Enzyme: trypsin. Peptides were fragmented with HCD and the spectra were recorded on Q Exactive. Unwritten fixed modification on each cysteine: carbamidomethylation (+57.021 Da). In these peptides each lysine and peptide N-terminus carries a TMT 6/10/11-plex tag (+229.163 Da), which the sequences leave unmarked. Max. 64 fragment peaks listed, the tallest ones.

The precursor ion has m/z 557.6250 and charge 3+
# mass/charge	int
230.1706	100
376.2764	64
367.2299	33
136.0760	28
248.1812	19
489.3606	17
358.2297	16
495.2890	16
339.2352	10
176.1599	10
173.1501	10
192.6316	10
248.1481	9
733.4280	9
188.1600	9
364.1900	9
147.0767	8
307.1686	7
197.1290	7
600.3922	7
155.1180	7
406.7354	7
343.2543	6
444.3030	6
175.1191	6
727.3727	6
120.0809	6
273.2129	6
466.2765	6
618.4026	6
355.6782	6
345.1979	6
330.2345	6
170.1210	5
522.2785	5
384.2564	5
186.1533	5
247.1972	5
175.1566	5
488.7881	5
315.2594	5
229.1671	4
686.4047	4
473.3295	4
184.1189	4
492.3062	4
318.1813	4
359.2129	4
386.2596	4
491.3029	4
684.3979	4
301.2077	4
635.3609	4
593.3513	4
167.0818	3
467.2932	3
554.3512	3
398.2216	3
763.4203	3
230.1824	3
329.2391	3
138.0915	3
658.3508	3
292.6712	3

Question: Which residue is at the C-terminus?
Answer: Lysine, symbol K.

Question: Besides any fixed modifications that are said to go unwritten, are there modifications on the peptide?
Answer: Yes, it bears phosphorylation on S4.

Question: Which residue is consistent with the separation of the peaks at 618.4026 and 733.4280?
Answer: The spacing comes out at 115.0254. That corresponds to aspartate (D), residue mass 115.0269.

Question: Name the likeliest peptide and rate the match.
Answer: HQYS(ph)IDELK [99%]

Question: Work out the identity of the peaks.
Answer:
136.0760  imm Y
184.1189  b1²⁺
230.1706  intact tag
248.1481  b2²⁺
339.2352  a1
364.1900  b4-H3PO4²⁺
367.2299  b1
376.2764  y1
467.2932  a2
489.3606  y2
495.2890  b2
600.3922  y3-H2O
618.4026  y3
658.3508  b3
727.3727  b4-H3PO4
733.4280  y4

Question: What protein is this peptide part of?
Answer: Dynein regulatory complex subunit 3 (Drc3, Q9D5E4), residues 205 to 213.

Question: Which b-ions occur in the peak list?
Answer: b1, b2 and b3.